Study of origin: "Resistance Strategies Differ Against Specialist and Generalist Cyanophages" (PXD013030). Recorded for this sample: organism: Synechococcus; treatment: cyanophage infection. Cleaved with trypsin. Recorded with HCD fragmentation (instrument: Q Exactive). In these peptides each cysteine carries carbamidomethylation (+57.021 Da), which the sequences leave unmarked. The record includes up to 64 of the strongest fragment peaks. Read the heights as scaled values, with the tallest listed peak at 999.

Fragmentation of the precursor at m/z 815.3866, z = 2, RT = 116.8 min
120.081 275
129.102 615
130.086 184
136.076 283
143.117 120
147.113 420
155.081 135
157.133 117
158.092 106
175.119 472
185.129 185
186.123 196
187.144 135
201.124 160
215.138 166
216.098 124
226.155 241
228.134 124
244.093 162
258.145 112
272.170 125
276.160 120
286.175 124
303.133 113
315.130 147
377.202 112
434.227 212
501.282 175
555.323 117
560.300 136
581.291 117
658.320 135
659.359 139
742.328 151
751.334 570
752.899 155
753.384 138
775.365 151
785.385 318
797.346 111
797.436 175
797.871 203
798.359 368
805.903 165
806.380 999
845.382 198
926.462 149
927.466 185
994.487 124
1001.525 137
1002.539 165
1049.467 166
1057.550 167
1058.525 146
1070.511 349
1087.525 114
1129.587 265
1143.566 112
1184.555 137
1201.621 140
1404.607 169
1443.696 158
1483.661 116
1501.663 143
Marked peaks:
mz,ion
147.113,y1 +K
377.202,y3 +TE
434.227,y4 +G
581.291,y5 +F
785.385,y7 +GF
1404.607,y13
1501.663,y14 +P
751.334,y14 2+
226.155,b2 +KP
845.382,b8
1049.467,b10 +GF
1483.661,b14
742.328,b14 2+
129.102,y1-H2O
130.086,y1-NH3
258.145,y2-H2O
806.380,prec-H2O 2+
120.081,imm F
Plausible peptides:
1) KPGTCSVN(deam)GFFGTEK (95%)
Explained intensity: 40%
Bonds covered: 7 of 14